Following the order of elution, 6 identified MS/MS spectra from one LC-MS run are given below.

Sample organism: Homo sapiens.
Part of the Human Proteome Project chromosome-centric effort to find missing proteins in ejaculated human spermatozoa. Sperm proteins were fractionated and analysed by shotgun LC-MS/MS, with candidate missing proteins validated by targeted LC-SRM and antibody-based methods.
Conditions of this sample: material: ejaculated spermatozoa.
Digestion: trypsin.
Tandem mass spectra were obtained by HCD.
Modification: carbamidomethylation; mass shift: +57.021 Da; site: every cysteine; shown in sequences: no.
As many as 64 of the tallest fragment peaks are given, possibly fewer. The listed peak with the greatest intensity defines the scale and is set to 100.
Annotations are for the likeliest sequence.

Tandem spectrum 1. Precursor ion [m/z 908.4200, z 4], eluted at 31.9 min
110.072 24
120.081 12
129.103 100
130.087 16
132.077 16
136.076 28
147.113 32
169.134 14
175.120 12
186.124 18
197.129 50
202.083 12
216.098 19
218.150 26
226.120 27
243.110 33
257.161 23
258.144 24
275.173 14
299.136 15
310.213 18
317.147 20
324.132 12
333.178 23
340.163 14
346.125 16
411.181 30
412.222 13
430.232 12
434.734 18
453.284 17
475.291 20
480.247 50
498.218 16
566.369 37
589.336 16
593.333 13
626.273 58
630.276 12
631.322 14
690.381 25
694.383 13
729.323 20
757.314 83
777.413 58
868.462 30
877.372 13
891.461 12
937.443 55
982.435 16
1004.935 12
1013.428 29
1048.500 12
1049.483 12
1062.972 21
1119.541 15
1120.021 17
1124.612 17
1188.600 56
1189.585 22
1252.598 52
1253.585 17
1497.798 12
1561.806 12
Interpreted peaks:
imm H	110.072
y1-H2O	129.103
y1-NH3	130.087
imm Y	136.076
y1	147.113
internal-SGA	216.098
y2-H2O	257.161
y2-NH3	258.144
y2	275.173
internal-GHE	324.132
internal-PQN	340.163
b3	411.181
y4	475.291
b4	498.218
y5	589.336
b6	626.273
b11(2+)	630.276
y6	690.381
a7	729.323
b7	757.314
y7	777.413
y8	937.443
b9	982.435
b18-NH3(2+)	1004.935
b18(2+)	1013.428
b19(2+)	1062.972
Possible sequences:
1. CIHSGAMPQNYQDSLGHEVIVNNQCSTNSLQK selected as M+1, probability 90%
Mods: only the fixed ones; Monoisotopic mass: 3628.6457 Da; Bonds covered: 15 of 31; Taxon: Homo sapiens; Order not fixed by the main ion series: C1-H3, G5-A6, P8-Q9, N10-Y11, Q12-E18, I20-Q24, S29-L30

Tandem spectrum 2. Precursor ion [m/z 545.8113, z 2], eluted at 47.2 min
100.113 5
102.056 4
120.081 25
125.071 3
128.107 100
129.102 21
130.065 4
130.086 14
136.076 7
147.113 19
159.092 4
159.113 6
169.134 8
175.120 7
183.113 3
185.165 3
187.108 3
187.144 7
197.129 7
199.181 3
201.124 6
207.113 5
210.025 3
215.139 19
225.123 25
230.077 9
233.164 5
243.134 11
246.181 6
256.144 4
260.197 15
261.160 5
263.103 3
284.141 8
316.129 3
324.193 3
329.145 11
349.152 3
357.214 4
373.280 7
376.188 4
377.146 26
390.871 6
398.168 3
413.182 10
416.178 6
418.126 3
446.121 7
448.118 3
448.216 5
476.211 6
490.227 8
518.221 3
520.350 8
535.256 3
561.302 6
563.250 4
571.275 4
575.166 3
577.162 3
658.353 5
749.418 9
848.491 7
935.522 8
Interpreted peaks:
imm F	120.081
a1	128.107
y1-H2O	129.102
y1-NH3	130.086
y1	147.113
internal-SV-CO	159.113
internal-SV	187.108
a2	215.139
b2-H2O	225.123
internal-ND	230.077
internal-FI-CO	233.164
b2	243.134
y2	260.197
internal-FI	261.160
internal-DF	263.103
b3-H2O	324.193
internal-VND	329.145
y3	373.280
internal-DFI	376.188
internal-NDF	377.146
internal-SVND	416.178
internal-VNDF	476.211
internal-NDFI	490.227
y4	520.350
b5	571.275
y6	749.418
y7	848.491
y8	935.522
Possible sequences:
1. [+42.0106]-ISVNDFIIK, probability 99%
Mods: acetylation on the N-terminus; Monoisotopic mass: 1089.6070 Da; Bonds covered: 7 of 8; Taxon: Homo sapiens; Order not fixed by the main ion series: N4-D5

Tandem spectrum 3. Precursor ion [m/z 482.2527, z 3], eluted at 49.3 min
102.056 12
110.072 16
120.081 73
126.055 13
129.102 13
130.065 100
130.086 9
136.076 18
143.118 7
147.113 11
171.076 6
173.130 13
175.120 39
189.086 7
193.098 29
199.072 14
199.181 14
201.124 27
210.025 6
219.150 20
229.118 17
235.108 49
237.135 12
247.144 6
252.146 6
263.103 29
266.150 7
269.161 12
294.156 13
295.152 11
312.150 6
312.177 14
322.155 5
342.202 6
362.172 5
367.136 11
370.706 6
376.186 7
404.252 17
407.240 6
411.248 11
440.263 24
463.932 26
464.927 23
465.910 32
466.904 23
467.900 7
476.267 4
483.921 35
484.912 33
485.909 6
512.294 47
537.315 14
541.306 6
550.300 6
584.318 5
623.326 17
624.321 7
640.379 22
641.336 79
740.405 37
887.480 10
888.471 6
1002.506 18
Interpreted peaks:
a1	102.056
imm H	110.072
imm F	120.081
y1	175.120
a2	189.086
b2-H2O	199.072
y2-NH3	295.152
b3-H2O	312.150
y2	312.177
internal-LLN[+0.9840]	342.202
internal-N[+0.9840]FV	362.172
y6(2+)	370.706
internal-LN[+0.9840]F	376.186
y3	411.248
y4	512.294
y5-H2O	623.326
y5-NH3	624.321
y5	641.336
y6	740.405
y7	887.480
y8	1002.506
Possible sequences:
1. ESLLN[+0.9840]FVETVHR, probability 99%
Mods: deamidation on N5; Monoisotopic mass: 1443.7358 Da; Bonds covered: 8 of 11; Taxon: Homo sapiens; Order not fixed by the main ion series: E1-L4

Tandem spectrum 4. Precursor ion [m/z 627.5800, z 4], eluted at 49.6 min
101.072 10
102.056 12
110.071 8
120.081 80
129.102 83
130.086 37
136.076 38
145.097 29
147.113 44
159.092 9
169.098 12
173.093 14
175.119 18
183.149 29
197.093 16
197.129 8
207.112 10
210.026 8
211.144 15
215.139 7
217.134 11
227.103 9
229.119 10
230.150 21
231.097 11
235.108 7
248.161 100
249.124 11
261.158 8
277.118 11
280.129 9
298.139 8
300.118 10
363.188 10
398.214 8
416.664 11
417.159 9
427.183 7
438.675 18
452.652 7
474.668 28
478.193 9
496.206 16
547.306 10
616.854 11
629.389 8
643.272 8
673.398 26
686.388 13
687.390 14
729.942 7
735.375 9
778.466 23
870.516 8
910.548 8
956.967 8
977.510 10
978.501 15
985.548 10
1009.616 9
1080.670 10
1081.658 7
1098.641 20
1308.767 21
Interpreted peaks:
imm E	102.056
imm F	120.081
y1-H2O	129.102
y1-NH3	130.086
imm Y	136.076
y1	147.113
y3-H2O(2+)	173.093
internal-PI-CO	183.149
b2-H2O	197.093
internal-PV	197.129
internal-SF-CO	207.112
internal-PI	211.144
internal-LD	229.119
y2-H2O	230.150
internal-TE	231.097
internal-SF	235.108
y2	248.161
b3-H2O	298.139
internal-SDP	300.118
y3	363.188
b4-H2O	427.183
y5	547.306
y11(2+)	616.854
y12(2+)	673.398
y13(2+)	729.942
y14(2+)	778.466
Possible sequences:
1. [+42.0106]-TATESFASDPILYRPVAVALDTK, probability 90%
Mods: acetylation on the N-terminus; Monoisotopic mass: 2506.2955 Da; Bonds covered: 8 of 22; Taxon: Homo sapiens; Order not fixed by the main ion series: T1-D9, Y13-V18, A19-L20

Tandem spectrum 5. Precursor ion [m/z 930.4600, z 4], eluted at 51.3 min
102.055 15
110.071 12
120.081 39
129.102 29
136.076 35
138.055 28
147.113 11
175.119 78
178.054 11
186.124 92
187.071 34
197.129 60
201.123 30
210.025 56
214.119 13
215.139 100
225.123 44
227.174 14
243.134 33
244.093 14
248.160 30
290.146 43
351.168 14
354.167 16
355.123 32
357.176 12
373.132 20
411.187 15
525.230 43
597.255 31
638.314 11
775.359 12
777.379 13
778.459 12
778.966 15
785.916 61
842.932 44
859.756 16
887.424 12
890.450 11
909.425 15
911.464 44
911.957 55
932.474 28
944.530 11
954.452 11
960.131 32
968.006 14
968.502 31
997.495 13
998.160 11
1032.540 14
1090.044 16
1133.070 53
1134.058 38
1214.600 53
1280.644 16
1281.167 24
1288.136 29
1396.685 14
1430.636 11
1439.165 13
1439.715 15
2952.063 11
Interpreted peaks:
a1	102.055
imm H	110.071
imm F	120.081
imm Y	136.076
y1	175.119
internal-EG	187.071
internal-LS	201.123
a2	215.139
b2-H2O	225.123
internal-IL	227.174
b2	243.134
internal-NE	244.093
y2	290.146
b3-H2O	354.167
internal-NEL	357.176
b4-H2O	411.187
b6-H2O	597.255
y7	775.359
y14(2+)	785.916
y15(2+)	842.932
y16(2+)	911.464
y17(2+)	968.006
y17(2+) isotope	968.502
y26(3+)	997.495
y18(2+)	1032.540
y20(2+)	1133.070
y21(2+)	1214.600
y22(2+)	1288.136
Possible sequences:
1. ELEGADILSNTFYSNELHNPLQTVTRPTASEDR selected as M+1, probability 90%
Mods: none; Monoisotopic mass: 3716.7918 Da; Bonds covered: 13 of 32; Taxon: Homo sapiens; Order not fixed by the main ion series: E1-L2, E3-I7, L8-T11, S14-N15, P20-R26, P27-E31

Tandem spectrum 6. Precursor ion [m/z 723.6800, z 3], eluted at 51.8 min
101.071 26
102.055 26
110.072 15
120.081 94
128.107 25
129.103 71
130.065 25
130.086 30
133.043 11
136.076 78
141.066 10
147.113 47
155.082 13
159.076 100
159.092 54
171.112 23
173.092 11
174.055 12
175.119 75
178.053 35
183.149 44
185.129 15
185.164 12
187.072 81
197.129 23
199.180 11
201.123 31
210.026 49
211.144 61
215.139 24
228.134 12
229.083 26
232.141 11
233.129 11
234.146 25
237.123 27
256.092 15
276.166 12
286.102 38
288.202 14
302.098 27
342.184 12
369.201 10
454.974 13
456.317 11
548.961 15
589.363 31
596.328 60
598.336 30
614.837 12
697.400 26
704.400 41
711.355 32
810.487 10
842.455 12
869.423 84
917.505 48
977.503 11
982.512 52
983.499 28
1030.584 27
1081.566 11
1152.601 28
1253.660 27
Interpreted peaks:
imm H	110.072
a2	159.076
imm W	159.092
y1	175.119
b2	187.072
y2	232.141
b3-H2O	256.092
internal-PLM	342.184
y3	369.201
y5	596.328
y6	711.355
y8	869.423
y9	982.512
y12	1253.660
Possible sequences:
1. DASDPLMWTAVIGTN[+0.9840]NIHGR, probability 85%
Mods: deamidation on N15; Monoisotopic mass: 2168.0321 Da; Bonds covered: 9 of 19; Taxon: Homo sapiens; Order not fixed by the main ion series: D1-A2, S3-W8, T9-V11, G13-T14, N16-I17